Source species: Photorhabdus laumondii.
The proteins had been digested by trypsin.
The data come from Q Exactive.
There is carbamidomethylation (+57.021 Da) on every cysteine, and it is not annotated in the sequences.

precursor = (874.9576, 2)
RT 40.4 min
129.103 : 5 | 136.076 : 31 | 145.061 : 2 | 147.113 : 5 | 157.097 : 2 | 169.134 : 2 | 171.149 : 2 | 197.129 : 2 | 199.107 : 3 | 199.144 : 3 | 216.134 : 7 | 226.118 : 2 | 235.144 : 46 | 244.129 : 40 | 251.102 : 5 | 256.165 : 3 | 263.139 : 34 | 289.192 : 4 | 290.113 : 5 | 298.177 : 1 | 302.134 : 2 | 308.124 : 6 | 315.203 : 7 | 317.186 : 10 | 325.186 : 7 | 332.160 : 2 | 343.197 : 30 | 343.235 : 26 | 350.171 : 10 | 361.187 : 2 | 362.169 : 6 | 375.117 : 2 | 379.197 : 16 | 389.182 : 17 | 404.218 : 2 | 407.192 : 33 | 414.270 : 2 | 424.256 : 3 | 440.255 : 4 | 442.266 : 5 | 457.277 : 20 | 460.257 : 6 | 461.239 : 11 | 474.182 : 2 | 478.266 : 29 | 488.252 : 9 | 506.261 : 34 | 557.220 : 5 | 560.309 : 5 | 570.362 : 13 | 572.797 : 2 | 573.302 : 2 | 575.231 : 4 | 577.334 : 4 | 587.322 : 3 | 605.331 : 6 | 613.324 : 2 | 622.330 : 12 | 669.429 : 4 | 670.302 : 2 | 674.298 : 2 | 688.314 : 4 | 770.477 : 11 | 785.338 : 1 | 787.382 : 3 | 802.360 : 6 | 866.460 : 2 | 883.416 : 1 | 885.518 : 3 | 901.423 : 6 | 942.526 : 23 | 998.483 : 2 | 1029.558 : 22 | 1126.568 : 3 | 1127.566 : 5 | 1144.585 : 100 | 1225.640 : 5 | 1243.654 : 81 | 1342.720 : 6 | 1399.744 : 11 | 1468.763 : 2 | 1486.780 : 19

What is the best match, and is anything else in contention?
VYSGVVN(deam)SGDTVLNPVK (high, 99%)

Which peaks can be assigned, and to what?
y11 (1144.585) | y12 (1243.654) | a2 (235.144) | SGV internal (244.129) | b5 (506.261) | b2 (263.139) | b4 (407.192) | immonium Y (136.076) | SGVV internal (343.197) | a5 (478.266) | y3 (343.235) | y9 (942.526) | y10 (1029.558) | y4 (457.277) | y15 (1486.780) | b4-H2O (389.182) | a4 (379.197) | y5 (570.362) | y12++ (622.330) | y7 (770.477) | y14 (1399.744) | b3 (350.171) | b5-H2O (488.252) | LNP internal (325.186) | y13 (1342.720) | YSG internal (308.124) | b6 (605.331) | y12-H2O (1225.640) | y11-NH3 (1127.566) | YS internal (251.102) | y1 (147.113) | YSG-H2O internal (290.113) | y1-H2O (129.103) | y6 (669.429) | a6 (577.334) | y4-NH3 (440.255) | GVV internal (256.165) | y11-H2O (1126.568) | b6-H2O (587.322) | VV internal (199.144) | VLNP internal (424.256) | SG internal (145.061) | PV internal (197.129) | y12-H2O++ (613.324) | PV-CO internal (169.134) | GV internal (157.097) | b3-H2O (332.160) | VV-CO internal (171.149) | y11++ iso1 (573.302) | N(deam)SGD internal (375.117) | y11++ (572.797) | SGV-H2O internal (226.118) | VN(deam)S internal (302.134) | y15-H2O (1468.763)

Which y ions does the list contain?
y1, y3, y4, y5, y6, y7, y9, y10, y11, y12, y13, y14 and y15.

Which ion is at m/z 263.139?
Ion: b2. m/z: 263.139. Corresponds to the first 2 residues (VY), charge 1+.

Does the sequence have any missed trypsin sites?
None present.

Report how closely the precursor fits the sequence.
The calculated m/z equals 874.9569; accordingly, the error equals +0.8 ppm.